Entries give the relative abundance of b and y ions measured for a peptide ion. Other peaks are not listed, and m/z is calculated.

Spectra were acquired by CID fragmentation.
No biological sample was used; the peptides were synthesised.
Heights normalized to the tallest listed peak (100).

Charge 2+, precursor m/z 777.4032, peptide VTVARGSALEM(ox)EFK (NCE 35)
294.181 47 y(2)+; 300.192 3 b(3)+; 336.195 1 b(7)++; 371.229 8 b(4)+; 371.714 5 b(8)++;
423.224 9 y(3)+; 428.256 3 b(9)++; 442.215 8 y(7)++; 514.242 7 y(9)++; 527.330 34 b(5)+;
566.295 17 b(11)++; 570.259 35 y(4)+; 584.352 31 b(6)+; 592.292 9 y(10)++; 627.811 11 y(11)++;
671.383 27 b(7)+; 677.345 44 y(12)++; 699.302 35 y(5)+; 704.350 34 b(13)++; 727.869 40 y(13)++;
742.421 58 b(8)+; 812.386 19 y(6)+; 855.505 47 b(9)+; 883.423 16 y(7)+; 970.455 19 y(8)+;
984.547 100 b(10)+; 1027.476 27 y(9)+; 1131.583 23 b(11)+; 1183.578 4 y(10)+; 1254.615 5 y(11)+;
1260.625 94 b(12)+; 1353.683 1 y(12)+; 1407.694 59 b(13)+

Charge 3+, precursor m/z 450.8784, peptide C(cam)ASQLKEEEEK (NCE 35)
147.113 5 y(1)+; 232.075 14 b(2)+; 276.155 28 y(2)+; 319.107 6 b(3)+; 332.145 2 y(5)++;
344.676 5 b(6)++; 396.193 8 y(6)++; 405.198 10 y(3)+; 473.719 5 b(8)++; 534.241 9 y(4)+;
538.240 45 b(9)++; 560.250 100 b(5)+; 560.280 100 y(9)++; 595.799 23 y(10)++; 663.283 16 y(5)+;
688.345 3 b(6)+; 791.378 3 y(6)+; 904.462 3 y(7)+; 1075.472 1 b(9)+

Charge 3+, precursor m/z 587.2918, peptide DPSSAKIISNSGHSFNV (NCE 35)
213.087 2 b(2)+; 232.129 1 y(2)+; 293.645 1 b(6)++; 300.119 2 b(3)+; 302.148 1 y(5)++;
350.187 1 b(7)++; 374.175 1 y(7)++; 379.198 1 y(3)+; 387.151 1 b(4)+; 406.729 1 b(8)++;
431.196 1 y(8)++; 450.245 2 b(9)++; 458.188 2 b(5)+; 466.230 1 y(4)+; 474.712 2 y(9)++;
507.267 1 b(10)++; 531.254 4 y(10)++; 550.783 1 b(11)++; 579.293 8 b(12)++; 587.796 1 y(11)++;
603.289 1 y(5)+; 647.823 2 b(13)++; 651.844 2 y(12)++; 660.310 2 y(6)+; 687.362 8 y(13)++;
691.339 1 b(14)++; 699.367 3 b(7)+; 730.878 4 y(14)++; 747.342 3 y(7)+; 764.873 16 b(15)++;
774.394 12 y(15)++; 812.451 5 b(8)+; 821.895 100 b(16)++; 822.921 63 y(16)++; 861.385 1 y(8)+;
899.483 1 b(9)+; 948.417 2 y(9)+; 1013.526 1 b(10)+; 1061.501 1 y(10)+; 1100.558 1 b(11)+;
1174.585 1 y(11)+; 1294.639 1 b(13)+

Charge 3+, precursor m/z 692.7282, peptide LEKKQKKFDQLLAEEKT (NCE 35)
243.134 1 b(2)+; 248.160 2 y(2)+; 250.166 1 b(4)++; 289.145 1 y(5)++; 314.195 1 b(5)++;
371.229 1 b(3)+; 377.203 5 y(3)+; 378.242 2 b(6)++; 402.229 1 y(7)++; 442.290 4 b(7)++;
466.258 1 y(8)++; 499.324 3 b(4)+; 506.246 3 y(4)+; 515.824 3 b(8)++; 573.338 26 b(9)++;
577.283 5 y(5)+; 597.306 1 y(10)++; 627.382 3 b(5)+; 637.367 6 b(10)++; 661.354 4 y(11)++;
725.401 1 y(12)++; 750.451 20 b(12)++; 755.477 3 b(6)+; 785.969 18 b(13)++; 789.430 2 y(13)++;
803.451 3 y(7)+; 850.491 55 b(14)++; 853.478 11 y(14)++; 883.572 1 b(7)+; 915.012 100 b(15)++;
917.525 9 y(15)++; 931.509 7 y(8)+; 979.060 13 b(16)++; 982.047 1 y(16)++; 1030.641 1 b(8)+;
1046.536 2 y(9)+; 1145.668 2 b(9)+; 1193.605 2 y(10)+; 1273.726 1 b(10)+; 1321.700 1 y(11)+;
1386.810 1 b(11)+; 1449.795 1 y(12)+; 1499.894 1 b(12)+; 1570.932 1 b(13)+; 1577.853 1 y(13)+

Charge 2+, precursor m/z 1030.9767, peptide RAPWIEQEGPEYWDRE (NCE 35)
304.162 21 y(2)+; 325.198 1 b(3)+; 419.188 3 y(3)+; 511.278 6 b(4)+; 526.228 2 y(8)++;
534.267 1 b(9)++; 582.793 1 b(10)++; 605.268 7 y(4)+; 624.362 13 b(5)+; 647.315 2 b(11)++;
654.778 1 y(10)++; 719.299 1 y(11)++; 753.404 56 b(6)+; 768.331 68 y(5)+; 821.886 3 b(13)++;
868.881 1 y(13)++; 879.400 5 b(14)++; 881.463 17 b(7)+; 897.374 2 y(6)+; 917.408 5 y(14)++;
952.926 9 y(15)++; 957.450 71 b(15)++; 994.427 24 y(7)+; 1010.505 81 b(8)+; 1051.448 100 y(8)+;
1067.527 21 b(9)+; 1164.580 6 b(10)+; 1180.491 10 y(9)+; 1293.622 76 b(11)+; 1308.549 29 y(10)+;
1437.592 11 y(11)+; 1456.686 16 b(12)+; 1550.676 4 y(12)+; 1642.765 7 b(13)+; 1736.755 2 y(13)+;
1757.792 64 b(14)+; 1833.808 20 y(14)+; 1904.845 6 y(15)+

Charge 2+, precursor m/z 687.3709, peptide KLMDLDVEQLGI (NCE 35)
242.186 3 b(2)+; 302.207 18 y(3)+; 373.227 6 b(3)+; 408.220 1 b(7)++; 430.266 14 y(4)+;
472.742 6 b(8)++; 488.254 10 b(4)+; 536.771 33 b(9)++; 559.309 27 y(5)+; 593.313 100 b(10)++;
601.338 41 b(5)+; 621.824 70 b(11)++; 658.377 19 y(6)+; 716.365 20 b(6)+; 773.404 18 y(7)+;
815.433 58 b(7)+; 886.488 6 y(8)+; 944.476 33 b(8)+; 1001.515 11 y(9)+; 1072.534 75 b(9)+;
1132.555 5 y(10)+; 1185.618 39 b(10)+; 1242.640 12 b(11)+; 1245.640 1 y(11)+

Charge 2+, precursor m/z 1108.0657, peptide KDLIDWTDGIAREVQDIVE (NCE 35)
357.213 2 b(3)+; 360.213 1 y(3)+; 470.297 4 b(4)+; 475.240 1 y(4)+; 529.777 1 y(9)++;
579.295 1 b(10)++; 585.324 17 b(5)+; 586.320 3 y(10)++; 603.298 6 y(5)+; 672.344 2 y(12)++;
692.865 2 b(12)++; 702.367 3 y(6)+; 722.868 2 y(13)++; 757.386 4 b(13)++; 771.404 5 b(6)+;
806.920 4 b(14)++; 831.409 7 y(7)+; 870.949 11 b(15)++; 872.451 9 b(7)+; 873.421 8 y(15)++;
928.463 45 b(16)++; 985.005 51 b(17)++; 986.505 7 y(17)++; 987.478 50 b(8)+; 987.511 50 y(8)+;
1034.539 100 b(18)++; 1044.018 16 y(18)++; 1044.500 7 b(9)+; 1058.548 10 y(9)+; 1157.584 4 b(10)+;
1171.632 3 y(10)+; 1228.621 60 b(11)+; 1228.653 60 y(11)+; 1343.680 15 y(12)+; 1384.722 4 b(12)+;
1444.728 11 y(13)+; 1513.765 4 b(13)+; 1612.833 7 b(14)+; 1630.807 22 y(14)+; 1740.891 1 b(15)+;
1745.834 5 y(15)+; 1855.918 1 b(16)+; 1858.918 1 y(16)+; 1969.003 1 b(17)+; 1972.002 3 y(17)+

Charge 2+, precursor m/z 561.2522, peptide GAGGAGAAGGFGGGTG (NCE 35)
177.087 2 y(2)+; 186.087 1 b(3)+; 234.108 1 y(3)+; 243.109 2 b(4)+; 291.130 1 y(4)+;
314.146 7 b(5)+; 348.151 12 y(5)+; 371.167 7 b(6)+; 442.204 18 b(7)+; 495.220 24 y(6)+;
513.242 28 b(8)+; 552.241 100 y(7)+; 570.263 5 b(9)+; 609.263 37 y(8)+; 627.284 6 b(10)+;
680.300 35 y(9)+; 751.337 7 y(10)+; 774.353 21 b(11)+; 808.358 13 y(11)+; 831.374 5 b(12)+;
879.396 4 y(12)+; 888.396 5 b(13)+; 936.417 4 y(13)+; 945.417 11 b(14)+; 993.438 1 y(14)+;
1046.465 1 b(15)+; 1064.476 1 y(15)+

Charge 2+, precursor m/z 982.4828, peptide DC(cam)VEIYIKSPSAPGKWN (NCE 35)
276.065 1 b(2)+; 319.140 2 y(2)+; 375.133 8 b(3)+; 428.719 2 y(8)++; 447.235 4 y(3)+;
472.235 2 y(9)++; 504.176 26 b(4)+; 504.257 26 y(4)+; 511.255 4 b(8)++; 536.283 3 y(10)++;
601.309 69 y(5)+; 603.297 4 b(10)++; 617.260 24 b(5)+; 672.346 21 y(6)+; 674.356 4 y(12)++;
682.332 3 b(12)++; 730.858 9 b(13)++; 730.898 9 y(13)++; 759.369 5 b(14)++; 759.378 5 y(7)+;
780.323 55 b(6)+; 795.420 10 y(14)++; 823.416 6 b(15)++; 844.954 8 y(15)++; 856.431 39 y(8)+;
893.407 54 b(7)+; 916.456 100 b(16)++; 943.463 58 y(9)+; 1021.502 4 b(8)+; 1071.558 46 y(10)+;
1108.534 37 b(9)+; 1184.642 30 y(11)+; 1205.587 3 b(10)+; 1292.619 15 b(11)+; 1347.706 43 y(12)+;
1363.656 36 b(12)+; 1460.709 10 b(13)+; 1460.790 10 y(13)+; 1517.730 2 b(14)+; 1589.832 5 y(14)+;
1645.825 7 b(15)+; 1688.901 1 y(15)+; 1831.905 1 b(16)+

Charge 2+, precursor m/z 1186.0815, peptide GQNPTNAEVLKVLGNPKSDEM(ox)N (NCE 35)
409.139 2 y(3)+; 498.231 2 b(5)+; 524.166 1 y(4)+; 610.285 2 y(11)++; 611.198 7 y(5)+;
612.274 8 b(6)+; 626.338 1 b(12)++; 674.332 1 y(12)++; 683.311 5 b(7)+; 711.391 1 b(14)++;
739.293 8 y(6)+; 768.412 2 b(15)++; 780.409 6 y(14)++; 812.353 8 b(8)+; 816.939 1 b(16)++;
836.345 89 y(7)+; 880.448 3 y(16)++; 911.422 19 b(9)+; 924.502 21 b(18)++; 937.470 5 y(17)++;
950.388 17 y(8)+; 982.016 90 b(19)++; 987.994 6 y(18)++; 1007.410 83 y(9)+; 1024.506 24 b(10)+;
1036.520 88 y(19)++; 1046.537 35 b(20)++; 1093.542 46 y(20)++; 1120.494 94 y(10)+; 1152.601 16 b(11)+;
1157.571 5 y(21)++; 1219.562 36 y(11)+; 1251.669 61 b(12)+; 1347.657 34 y(12)+; 1364.753 78 b(13)+;
1421.775 20 b(14)+; 1460.741 28 y(13)+; 1535.818 100 b(15)+; 1559.810 16 y(14)+; 1632.870 1 b(16)+;
1688.852 11 y(15)+; 1759.890 10 y(16)+; 1760.965 26 b(17)+; 1847.997 1 b(18)+; 1873.932 5 y(17)+;
1963.024 4 b(19)+; 1974.980 1 y(18)+

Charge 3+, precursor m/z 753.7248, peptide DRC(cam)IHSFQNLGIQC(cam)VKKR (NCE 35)
272.135 3 b(2)+; 273.129 1 b(4)++; 303.214 9 y(2)+; 341.658 7 b(5)++; 345.708 2 y(5)++;
385.174 12 b(6)++; 409.737 3 y(6)++; 431.309 15 y(3)+; 432.166 10 b(3)+; 458.708 7 b(7)++;
466.279 7 y(7)++; 494.790 13 y(8)++; 522.738 28 b(8)++; 530.377 11 y(4)+; 545.250 17 b(4)+;
551.332 11 y(9)++; 579.759 87 b(9)++; 608.353 12 y(10)++; 636.301 49 b(10)++; 664.812 46 b(11)++;
672.382 12 y(11)++; 682.309 45 b(5)+; 690.408 34 y(5)+; 721.354 38 b(12)++; 745.917 9 y(12)++;
769.341 10 b(6)+; 785.383 21 b(13)++; 789.433 28 y(13)++; 818.466 58 y(6)+; 857.962 15 y(14)++;
865.398 10 b(14)++; 914.504 14 y(15)++; 914.933 14 b(15)++; 916.409 21 b(7)+; 931.551 21 y(7)+;
978.980 17 b(16)++; 988.572 100 y(8)+; 994.519 12 y(16)++; 1043.028 63 b(17)++; 1044.468 41 b(8)+;
1072.570 1 y(17)++; 1101.656 18 y(9)+; 1158.511 7 b(9)+; 1215.699 16 y(10)+; 1271.595 5 b(10)+;
1328.616 4 b(11)+; 1343.758 4 y(11)+; 1441.700 5 b(12)+; 1490.826 1 y(12)+; 1569.759 1 b(13)+;
1577.858 2 y(13)+; 1729.790 1 b(14)+; 1828.858 1 b(15)+